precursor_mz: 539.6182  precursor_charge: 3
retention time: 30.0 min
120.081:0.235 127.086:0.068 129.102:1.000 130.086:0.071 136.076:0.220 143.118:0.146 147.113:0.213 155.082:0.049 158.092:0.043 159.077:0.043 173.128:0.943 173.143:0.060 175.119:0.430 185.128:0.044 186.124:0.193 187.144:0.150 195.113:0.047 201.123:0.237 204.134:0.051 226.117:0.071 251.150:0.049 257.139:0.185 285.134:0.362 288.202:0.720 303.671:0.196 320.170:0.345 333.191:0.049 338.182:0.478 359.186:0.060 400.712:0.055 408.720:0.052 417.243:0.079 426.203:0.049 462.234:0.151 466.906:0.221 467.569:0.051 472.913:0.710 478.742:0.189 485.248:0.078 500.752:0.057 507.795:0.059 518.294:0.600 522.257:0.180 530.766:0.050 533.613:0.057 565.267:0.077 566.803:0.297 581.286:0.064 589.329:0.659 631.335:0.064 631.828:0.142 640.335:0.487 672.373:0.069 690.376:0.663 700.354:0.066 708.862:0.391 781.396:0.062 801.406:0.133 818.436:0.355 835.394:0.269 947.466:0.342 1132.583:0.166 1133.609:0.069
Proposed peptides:
* SLHFGKAQTETEIR | 50%
* SLHFGKAQTETELR | 50%
Observed mass: 1615.833 Da
Peak identities for the leading candidate:
120.081 Imm-F
158.092 y1-NH3
173.128 a2
175.119 y1
186.124 internal-GK
201.123 b2
251.150 internal-LH
257.139 internal-HF-CO
285.134 internal-HF
288.202 y2
320.170 b3-H2O
333.191 internal-FGK
338.182 b3
417.243 y3
472.913 y12^3+
485.248 b4
518.294 y4
533.613 prec-H2O^3+
566.803 y10^2+
631.335 y11-H2O^2+
631.828 y11-NH3^2+
640.335 y11^2+
700.354 y12-NH3^2+
708.862 y12^2+
947.466 y8
1132.583 y10

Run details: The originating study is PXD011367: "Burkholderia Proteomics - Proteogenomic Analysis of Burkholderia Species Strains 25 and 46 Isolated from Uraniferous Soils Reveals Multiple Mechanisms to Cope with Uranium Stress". Sample origin: Burkholderia sp. H5.7(2011). Sample details: strain: SRS-46; genome: SAMN08567954; material: cells; treatment: uranyl nitrate; dose: 1000 µM uranium; time: 1 day; medium: 4 M medium with 0.04% yeast extract. Protease for the digest: trypsin. Instrument used: Q Exactive.